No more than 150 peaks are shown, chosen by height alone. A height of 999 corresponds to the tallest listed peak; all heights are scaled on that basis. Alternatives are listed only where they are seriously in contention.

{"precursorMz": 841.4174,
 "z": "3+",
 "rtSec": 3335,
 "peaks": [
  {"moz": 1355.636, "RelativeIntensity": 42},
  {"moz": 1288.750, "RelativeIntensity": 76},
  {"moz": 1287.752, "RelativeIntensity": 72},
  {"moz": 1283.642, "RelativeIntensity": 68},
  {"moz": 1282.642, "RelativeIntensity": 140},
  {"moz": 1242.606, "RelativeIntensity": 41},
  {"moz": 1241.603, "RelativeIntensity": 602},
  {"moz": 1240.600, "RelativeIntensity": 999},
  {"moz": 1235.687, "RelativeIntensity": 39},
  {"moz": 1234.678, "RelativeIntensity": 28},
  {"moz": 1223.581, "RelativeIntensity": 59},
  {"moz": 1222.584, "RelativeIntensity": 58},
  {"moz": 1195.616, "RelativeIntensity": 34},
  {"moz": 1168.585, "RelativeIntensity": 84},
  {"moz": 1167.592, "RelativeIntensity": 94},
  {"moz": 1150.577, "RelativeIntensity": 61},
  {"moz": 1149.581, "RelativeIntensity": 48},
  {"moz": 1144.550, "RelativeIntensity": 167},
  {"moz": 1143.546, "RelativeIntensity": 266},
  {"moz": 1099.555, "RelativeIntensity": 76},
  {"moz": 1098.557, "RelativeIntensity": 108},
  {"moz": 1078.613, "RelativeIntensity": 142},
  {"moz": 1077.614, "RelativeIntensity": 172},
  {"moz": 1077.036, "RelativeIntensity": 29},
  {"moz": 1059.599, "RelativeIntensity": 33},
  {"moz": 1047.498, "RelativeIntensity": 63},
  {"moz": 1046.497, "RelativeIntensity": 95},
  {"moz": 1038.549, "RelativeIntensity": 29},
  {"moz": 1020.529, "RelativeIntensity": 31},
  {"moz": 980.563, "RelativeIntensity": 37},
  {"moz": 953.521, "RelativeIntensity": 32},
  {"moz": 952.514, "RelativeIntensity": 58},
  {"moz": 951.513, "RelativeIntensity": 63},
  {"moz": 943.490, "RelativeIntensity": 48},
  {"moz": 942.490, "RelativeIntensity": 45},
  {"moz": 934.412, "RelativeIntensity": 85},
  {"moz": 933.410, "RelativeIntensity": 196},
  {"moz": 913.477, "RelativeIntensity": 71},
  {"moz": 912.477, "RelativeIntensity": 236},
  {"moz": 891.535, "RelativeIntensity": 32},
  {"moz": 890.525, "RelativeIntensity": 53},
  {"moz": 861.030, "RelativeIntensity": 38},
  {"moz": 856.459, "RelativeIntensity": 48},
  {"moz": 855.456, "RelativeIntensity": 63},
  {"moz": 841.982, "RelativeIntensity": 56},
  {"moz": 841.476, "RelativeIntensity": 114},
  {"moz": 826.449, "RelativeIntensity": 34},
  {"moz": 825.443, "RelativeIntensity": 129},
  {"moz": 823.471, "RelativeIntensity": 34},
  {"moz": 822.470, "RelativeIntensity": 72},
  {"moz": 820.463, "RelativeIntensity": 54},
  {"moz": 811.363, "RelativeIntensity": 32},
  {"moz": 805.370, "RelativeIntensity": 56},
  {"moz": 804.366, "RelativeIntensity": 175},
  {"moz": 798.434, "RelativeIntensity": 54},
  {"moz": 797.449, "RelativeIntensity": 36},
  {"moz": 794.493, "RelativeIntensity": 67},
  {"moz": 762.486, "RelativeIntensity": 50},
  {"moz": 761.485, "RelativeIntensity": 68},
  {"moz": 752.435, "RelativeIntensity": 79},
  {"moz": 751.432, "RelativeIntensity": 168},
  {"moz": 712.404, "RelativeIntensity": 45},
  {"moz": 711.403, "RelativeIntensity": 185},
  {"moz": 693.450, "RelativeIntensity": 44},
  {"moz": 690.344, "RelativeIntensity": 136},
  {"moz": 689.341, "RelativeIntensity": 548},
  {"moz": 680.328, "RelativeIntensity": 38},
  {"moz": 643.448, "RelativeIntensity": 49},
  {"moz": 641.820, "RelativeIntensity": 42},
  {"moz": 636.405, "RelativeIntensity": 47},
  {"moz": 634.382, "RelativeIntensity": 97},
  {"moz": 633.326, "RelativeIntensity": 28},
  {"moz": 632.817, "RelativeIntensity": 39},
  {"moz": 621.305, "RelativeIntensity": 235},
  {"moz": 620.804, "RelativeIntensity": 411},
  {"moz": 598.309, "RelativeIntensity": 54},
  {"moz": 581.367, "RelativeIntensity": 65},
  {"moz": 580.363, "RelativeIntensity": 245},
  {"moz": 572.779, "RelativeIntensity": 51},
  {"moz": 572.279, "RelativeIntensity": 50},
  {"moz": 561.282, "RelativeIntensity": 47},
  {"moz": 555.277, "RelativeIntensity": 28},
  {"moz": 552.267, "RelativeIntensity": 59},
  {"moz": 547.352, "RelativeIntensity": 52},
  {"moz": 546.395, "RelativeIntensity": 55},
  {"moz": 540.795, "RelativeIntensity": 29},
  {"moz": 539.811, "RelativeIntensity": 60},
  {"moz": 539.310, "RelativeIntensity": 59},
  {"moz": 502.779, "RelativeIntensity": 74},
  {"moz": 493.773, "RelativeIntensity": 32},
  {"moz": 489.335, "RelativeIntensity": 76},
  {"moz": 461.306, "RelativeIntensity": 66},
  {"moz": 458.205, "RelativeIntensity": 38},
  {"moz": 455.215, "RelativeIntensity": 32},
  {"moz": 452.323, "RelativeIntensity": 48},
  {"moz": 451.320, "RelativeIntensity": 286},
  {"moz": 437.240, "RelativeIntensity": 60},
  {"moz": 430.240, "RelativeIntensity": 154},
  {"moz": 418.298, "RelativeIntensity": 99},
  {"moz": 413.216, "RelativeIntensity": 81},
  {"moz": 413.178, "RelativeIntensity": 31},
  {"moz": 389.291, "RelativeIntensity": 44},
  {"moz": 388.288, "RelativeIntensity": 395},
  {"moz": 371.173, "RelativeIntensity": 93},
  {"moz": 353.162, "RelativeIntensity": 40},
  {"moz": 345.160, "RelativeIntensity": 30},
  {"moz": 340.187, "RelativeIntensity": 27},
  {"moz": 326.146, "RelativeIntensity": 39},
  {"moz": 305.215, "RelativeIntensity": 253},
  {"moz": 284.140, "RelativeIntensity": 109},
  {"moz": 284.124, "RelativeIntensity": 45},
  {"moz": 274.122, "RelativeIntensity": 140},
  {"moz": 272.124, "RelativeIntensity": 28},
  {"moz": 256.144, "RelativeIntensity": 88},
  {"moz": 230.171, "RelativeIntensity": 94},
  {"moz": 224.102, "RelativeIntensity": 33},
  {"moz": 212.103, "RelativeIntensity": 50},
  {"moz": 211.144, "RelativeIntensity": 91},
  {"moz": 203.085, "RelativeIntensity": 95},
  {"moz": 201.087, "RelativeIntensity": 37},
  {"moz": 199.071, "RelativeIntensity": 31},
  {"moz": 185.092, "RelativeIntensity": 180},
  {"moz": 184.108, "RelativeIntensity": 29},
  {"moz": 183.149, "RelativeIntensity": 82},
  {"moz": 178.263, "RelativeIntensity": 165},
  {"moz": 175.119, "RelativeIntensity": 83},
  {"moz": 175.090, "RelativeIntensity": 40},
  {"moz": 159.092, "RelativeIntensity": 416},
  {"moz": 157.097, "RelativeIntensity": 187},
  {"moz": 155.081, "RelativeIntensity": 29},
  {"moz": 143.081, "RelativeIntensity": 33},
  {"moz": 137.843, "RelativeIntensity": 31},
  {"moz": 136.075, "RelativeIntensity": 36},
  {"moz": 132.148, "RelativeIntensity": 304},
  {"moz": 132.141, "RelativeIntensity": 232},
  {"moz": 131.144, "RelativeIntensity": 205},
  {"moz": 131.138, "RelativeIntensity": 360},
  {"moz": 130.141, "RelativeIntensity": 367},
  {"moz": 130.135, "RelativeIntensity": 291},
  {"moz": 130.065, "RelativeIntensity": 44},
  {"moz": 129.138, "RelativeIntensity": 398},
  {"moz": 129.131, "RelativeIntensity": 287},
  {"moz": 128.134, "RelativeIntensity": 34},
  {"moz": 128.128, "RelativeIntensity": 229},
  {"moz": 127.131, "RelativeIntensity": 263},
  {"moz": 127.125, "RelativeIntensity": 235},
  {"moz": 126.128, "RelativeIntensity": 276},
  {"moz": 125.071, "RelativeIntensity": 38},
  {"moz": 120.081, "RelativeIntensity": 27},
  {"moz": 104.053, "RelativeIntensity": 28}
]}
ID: SPWSNK[TMTpro]YDPPLEDGAMPSAR
P(correct): 0.99
Chemical formula: C105[13C]7H169N27[15N]2O35S
Theoretical neutral mass: 2521.2232 Da
Share of listed intensity explained: 67%
Bond coverage: 14 of 19
Protein: F-actin-capping protein subunit beta (Capzb, P47757)
Location: 73-92
Protein's organism: Mus musculus
Assigned peaks: 1240.600 is y12; 1241.603 is y12 13C; 689.341 is y7; 159.092 is immonium W; 620.804 is y12(2+); 129.138 is tag reporter; 130.141 is tag reporter; 131.138 is tag reporter; 132.148 is tag reporter; 130.135 is tag reporter; 129.131 is tag reporter; 126.128 is tag reporter; 1143.546 is y11; 127.131 is tag reporter; 305.215 is tag ion; 127.125 is tag reporter; 621.305 is y12(2+) 13C; 132.141 is tag reporter; 128.128 is tag reporter; 131.144 is tag reporter; 933.410 is y9; 157.097 is a2; 711.403 is internal K[TMTpro]YD; 185.092 is b2; 804.366 is y8; 1144.550 is y11 13C; 430.240 is y4; 1282.642 is b8; 690.344 is y7 13C; 825.443 is internal NK[TMTpro]YD; 284.140 is internal PW; 634.382 is internal SNK[TMTpro]; 203.085 is internal AM; 1046.497 is y10; 371.173 is b3; 211.144 is internal PL; 256.144 is internal PW-28; 934.412 is y9 13C; 175.119 is y1; 183.149 is internal PL-28; 413.216 is y4-17; 502.779 is b6(2+); 1283.642 is b8 13C; 1047.498 is y10 13C; 1150.577 is b7-17; 437.240 is internal PPLE; 1223.581 is y12-17; 552.267 is internal PPLED; 1222.584 is y12-18; 805.370 is y8 13C; 820.463 is internal WSNK[TMTpro]; 547.352 is internal NK[TMTpro]; 572.779 is y11(2+) 13C; 572.279 is y11(2+); 561.282 is y5; 712.404 is internal K[TMTpro]YD 13C; 1355.636 is y13; 641.820 is b8(2+); 1242.606 is y12 13C2; 175.090 is internal AM-28; 353.162 is b3-18; 632.817 is b8-18(2+); 458.205 is b4; 797.449 is internal SNK[TMTpro]Y; 136.075 is immonium Y; 128.134 is tag reporter; 826.449 is internal NK[TMTpro]YD 13C; 493.773 is b6-18(2+); 455.215 is internal PLED; 104.053 is immonium M; 340.187 is internal PLE

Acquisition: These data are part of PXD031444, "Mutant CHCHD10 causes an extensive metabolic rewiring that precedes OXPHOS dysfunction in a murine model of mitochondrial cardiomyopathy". The material is from Mus musculus. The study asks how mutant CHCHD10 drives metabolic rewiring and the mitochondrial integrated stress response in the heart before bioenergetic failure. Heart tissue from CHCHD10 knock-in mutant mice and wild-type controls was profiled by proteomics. Conditions of this sample: material: heart. enzyme=trypsin. Precursors were fragmented using HCD; instrument: Orbitrap Fusion Lumos.